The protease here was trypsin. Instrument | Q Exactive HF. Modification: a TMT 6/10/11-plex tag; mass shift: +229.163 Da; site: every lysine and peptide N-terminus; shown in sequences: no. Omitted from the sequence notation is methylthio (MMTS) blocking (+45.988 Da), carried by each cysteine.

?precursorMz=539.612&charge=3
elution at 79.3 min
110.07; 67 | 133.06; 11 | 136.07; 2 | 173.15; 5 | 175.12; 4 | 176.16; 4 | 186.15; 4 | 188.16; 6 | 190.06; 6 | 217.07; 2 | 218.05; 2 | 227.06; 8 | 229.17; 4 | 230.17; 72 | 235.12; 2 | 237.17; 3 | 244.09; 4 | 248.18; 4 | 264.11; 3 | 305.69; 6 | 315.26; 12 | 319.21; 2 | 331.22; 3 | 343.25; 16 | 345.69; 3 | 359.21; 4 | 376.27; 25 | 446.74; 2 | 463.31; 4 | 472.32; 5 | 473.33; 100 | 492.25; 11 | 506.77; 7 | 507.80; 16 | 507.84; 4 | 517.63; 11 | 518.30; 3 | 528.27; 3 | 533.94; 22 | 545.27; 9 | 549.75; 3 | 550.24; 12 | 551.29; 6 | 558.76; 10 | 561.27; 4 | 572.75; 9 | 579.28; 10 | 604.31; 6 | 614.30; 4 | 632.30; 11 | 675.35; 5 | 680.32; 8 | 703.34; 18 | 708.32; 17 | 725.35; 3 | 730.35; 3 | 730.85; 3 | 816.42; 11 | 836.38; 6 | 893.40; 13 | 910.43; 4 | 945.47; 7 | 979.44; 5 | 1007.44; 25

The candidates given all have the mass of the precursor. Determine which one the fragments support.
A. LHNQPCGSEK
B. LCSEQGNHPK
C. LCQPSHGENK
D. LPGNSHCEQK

B

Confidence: confident, 99%
Annotated peaks: [(376.27, "y1+"), (473.33, "y2+"), (237.17, "y2++"), (305.69, "y3++"), (343.25, "b1+"), (492.25, "b2+"), (579.28, "b3+"), (708.32, "b4+"), (836.38, "b5+"), (893.40, "b6+"), (1007.44, "b7+"), (572.75, "b8++"), (446.74, "y6-NH3++"), (561.27, "b3-H2O+"), (315.26, "a1+"), (551.29, "a3+"), (680.32, "a4+"), (979.44, "a7+"), (533.94, "prec-NH3+++"), (235.12, "int HP"), (110.07, "immonium H"), (230.17, "tag ion")]